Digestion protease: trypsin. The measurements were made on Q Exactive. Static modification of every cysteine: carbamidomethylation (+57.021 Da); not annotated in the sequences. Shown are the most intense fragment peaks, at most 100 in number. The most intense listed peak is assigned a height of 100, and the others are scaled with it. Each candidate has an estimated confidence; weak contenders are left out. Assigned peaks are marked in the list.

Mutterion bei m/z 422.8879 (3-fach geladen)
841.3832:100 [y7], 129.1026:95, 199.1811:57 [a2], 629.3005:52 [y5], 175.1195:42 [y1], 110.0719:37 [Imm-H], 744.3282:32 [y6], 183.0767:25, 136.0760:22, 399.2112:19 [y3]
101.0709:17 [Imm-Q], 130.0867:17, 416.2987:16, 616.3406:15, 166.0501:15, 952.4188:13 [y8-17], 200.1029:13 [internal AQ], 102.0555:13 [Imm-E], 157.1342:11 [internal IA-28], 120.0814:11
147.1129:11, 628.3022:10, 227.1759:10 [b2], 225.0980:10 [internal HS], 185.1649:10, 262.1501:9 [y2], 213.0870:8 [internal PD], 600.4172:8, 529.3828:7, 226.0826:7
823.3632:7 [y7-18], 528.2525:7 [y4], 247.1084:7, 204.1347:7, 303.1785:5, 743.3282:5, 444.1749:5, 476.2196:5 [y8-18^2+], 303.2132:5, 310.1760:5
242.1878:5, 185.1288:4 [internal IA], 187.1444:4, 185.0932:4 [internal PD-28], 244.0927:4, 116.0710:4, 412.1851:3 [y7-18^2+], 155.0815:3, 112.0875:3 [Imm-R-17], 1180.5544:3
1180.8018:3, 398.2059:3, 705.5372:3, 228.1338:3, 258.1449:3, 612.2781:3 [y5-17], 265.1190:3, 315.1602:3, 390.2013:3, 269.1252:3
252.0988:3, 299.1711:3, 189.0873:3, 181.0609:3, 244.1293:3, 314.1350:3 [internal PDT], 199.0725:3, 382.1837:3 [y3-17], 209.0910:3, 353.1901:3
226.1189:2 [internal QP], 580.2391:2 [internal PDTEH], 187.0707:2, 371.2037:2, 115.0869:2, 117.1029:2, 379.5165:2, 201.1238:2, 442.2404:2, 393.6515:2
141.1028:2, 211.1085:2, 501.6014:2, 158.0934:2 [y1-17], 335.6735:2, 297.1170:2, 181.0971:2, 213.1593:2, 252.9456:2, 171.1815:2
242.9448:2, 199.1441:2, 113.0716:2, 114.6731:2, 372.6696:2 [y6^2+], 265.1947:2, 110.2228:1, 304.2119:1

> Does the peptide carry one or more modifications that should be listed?
No, none.

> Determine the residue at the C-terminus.
The residue is arginine (R).

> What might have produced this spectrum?
IIAQPDTEHSR
ID confidence: 99%